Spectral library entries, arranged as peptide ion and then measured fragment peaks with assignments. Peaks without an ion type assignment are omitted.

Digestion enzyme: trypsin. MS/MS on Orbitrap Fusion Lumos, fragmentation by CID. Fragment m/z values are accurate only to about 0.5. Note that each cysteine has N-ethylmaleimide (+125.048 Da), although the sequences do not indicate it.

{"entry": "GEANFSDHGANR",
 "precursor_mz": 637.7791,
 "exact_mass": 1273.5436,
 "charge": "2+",
 "masses": [544.7, 628.8, 756.2, 554.1, 903.2, 417.0, 509.1, 669.1, 858.2, 519.2, 502.0, 721.1, 1088.4, 703.1, 738.1, 1017.2, 915.2, 372.0, 555.1],
 "heights": [999, 679, 559, 497, 253, 228, 210, 177, 165, 105, 87, 68, 57, 57, 53, 38, 31, 30, 29],
 "annotation": ["y10 2+", "parent-H2O 2+", "y7", "y5", "y8", "y4", "y9 2+", "y6", "b8", "b5", "b5-NH3", "b7", "y10", "b7-H2O", "y7-H2O", "y9", "b9", "b4", "y5 13C"]}
Match probability: 99%

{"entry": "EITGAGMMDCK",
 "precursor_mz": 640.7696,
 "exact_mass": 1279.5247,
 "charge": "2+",
 "masses": [809.2, 519.6, 1038.3, 937.3, 454.1, 631.7, 383.1, 621.0, 511.1, 375.1, 490.1, 326.1, 752.2, 880.1, 906.1, 773.1, 243.1, 491.1, 660.2, 455.0, 1134.2, 734.2, 401.1],
 "heights": [999, 559, 417, 340, 315, 307, 299, 271, 220, 179, 164, 104, 98, 92, 83, 71, 42, 36, 32, 31, 30, 24, 23],
 "annotation": ["y6", "y9 2+", "y9", "y8", "b5-H2O", "parent-H2O 2+", "b4-H2O", "y4", "b6-H2O", "y2", "y3", "b3-H2O", "y5", "y7", "b9", "b8-H2O", "b2", "y3 13C", "b7", "b5-H2O 13C", "b10", "y5-H2O", "b4"]}
Match probability: 99%

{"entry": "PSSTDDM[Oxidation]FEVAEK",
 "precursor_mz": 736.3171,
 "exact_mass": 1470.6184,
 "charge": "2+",
 "masses": [984.3, 1287.5, 869.2, 603.0, 488.1, 446.2, 1099.4, 727.0, 347.3, 1325.5, 1125.4, 1374.4, 558.3, 470.0, 1107.3, 985.2, 355.2, 272.1, 585.1],
 "heights": [999, 757, 751, 729, 710, 706, 645, 589, 460, 421, 386, 304, 214, 165, 149, 134, 107, 106, 101],
 "annotation": ["y8", "y11", "y7", "b6", "b5", "y4", "y9", "parent-H2O 2+", "y3", "b12", "b10", "y12", "y5-NH3", "b5-H2O", "b10-H2O", "y8 13C", "b4-H2O", "b3", "b6-H2O"]}
Match probability: 99%

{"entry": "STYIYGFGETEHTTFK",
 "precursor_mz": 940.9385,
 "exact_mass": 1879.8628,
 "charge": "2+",
 "masses": [1253.5, 1416.6, 1049.4, 1196.4, 708.6, 846.6, 765.3, 863.2, 334.2, 804.1, 633.0, 931.8, 992.1, 1235.5, 762.1, 814.2, 1486.6, 437.1, 1529.8, 1385.6, 465.2, 352.1, 496.1, 395.0, 1018.4, 628.2, 832.1, 1734.5, 685.1],
 "heights": [999, 710, 626, 279, 263, 238, 216, 208, 184, 181, 142, 142, 140, 103, 102, 97, 97, 95, 89, 82, 75, 73, 73, 65, 52, 48, 44, 44, 40],
 "annotation": ["y11", "y12", "y9", "y10", "y12 2+", "y14 2+", "y13 2+", "y7", "b3-H2O", "a7", "y5", "parent-H2O 2+", "y8", "y11-H2O", "y6", "b7-H2O", "b13", "a4", "y13", "b12", "b4", "b3", "y4", "y3", "b9", "b5", "b7", "b15", "b6"]}
Match probability: 99%

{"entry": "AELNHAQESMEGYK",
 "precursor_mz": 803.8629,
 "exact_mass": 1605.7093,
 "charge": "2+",
 "masses": [1042.3, 703.6, 795.0, 971.3, 1179.4, 590.2, 714.2, 1240.6, 647.1, 565.2, 764.1, 843.2, 1460.5, 893.2, 367.1, 537.1, 1297.5, 1293.5, 496.1, 1111.3, 478.2, 715.2, 428.1, 746.3, 627.1, 310.2, 962.2, 1024.3],
 "heights": [999, 785, 663, 500, 497, 454, 416, 366, 352, 309, 295, 292, 261, 241, 176, 170, 163, 146, 135, 123, 76, 76, 59, 58, 58, 54, 54, 49],
 "annotation": ["y9", "y12 2+", "parent-H2O 2+", "y8", "y10", "y10 2+", "y6", "b11", "y11 2+", "b5", "b7", "y7", "b13", "b8", "y3", "a5", "b12", "y11", "y4", "b10", "y4-H2O", "y6 13C", "b4", "b7-H2O", "y5", "y2", "b9-H2O", "y9-H2O"]}
Match probability: 99%